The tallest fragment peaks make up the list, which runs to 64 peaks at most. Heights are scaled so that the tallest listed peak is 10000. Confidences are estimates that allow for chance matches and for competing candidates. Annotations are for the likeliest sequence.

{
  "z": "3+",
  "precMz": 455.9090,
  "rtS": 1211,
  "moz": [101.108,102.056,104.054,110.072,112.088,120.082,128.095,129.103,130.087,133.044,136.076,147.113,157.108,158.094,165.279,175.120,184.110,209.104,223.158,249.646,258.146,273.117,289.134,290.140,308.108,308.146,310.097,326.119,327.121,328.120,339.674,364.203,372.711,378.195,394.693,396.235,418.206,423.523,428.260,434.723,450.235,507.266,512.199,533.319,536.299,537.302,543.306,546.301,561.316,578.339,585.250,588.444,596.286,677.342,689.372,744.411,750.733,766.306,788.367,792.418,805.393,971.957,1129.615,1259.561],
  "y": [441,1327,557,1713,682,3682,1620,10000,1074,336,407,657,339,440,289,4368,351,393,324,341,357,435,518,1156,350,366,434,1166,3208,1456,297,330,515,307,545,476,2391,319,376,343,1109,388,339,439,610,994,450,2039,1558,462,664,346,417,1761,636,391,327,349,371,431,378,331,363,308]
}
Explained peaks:
- 175.120: y1
- 418.206: y3
- 546.301: y4
- 677.342: y5
- 561.316: b4
- 689.372: b5
- 157.108: y1-H2O
- 158.094: y1-NH3
- 273.117: y2-NH3
- 394.693: y6-NH3++
- 543.306: b4-H2O
- 533.319: a4
- 450.235: parent-NH3+++
- 101.108: imm K
- 102.056: imm E
- 104.054: imm M
- 112.088: imm R-NH3
- 120.082: imm F
Proposed peptide: RKFEQMKQDR
ID confidence: almost certain
Modifications: none
Formula: C57H96N20O17S
Explained intensity: 39%
Bonds covered: 5 of 9
From protein: Polyadenylate-binding protein 1 (PABPC1, P11940)
Protein positions: 278-287
Species: Homo sapiens
Precursor neutral mass: 1364.705 Da
Residues the ladder does not order: R1-E4, Q8-D9

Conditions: Sample origin: Homo sapiens. Protein cleavage by trypsin. Tandem mass spectra were obtained by HCD.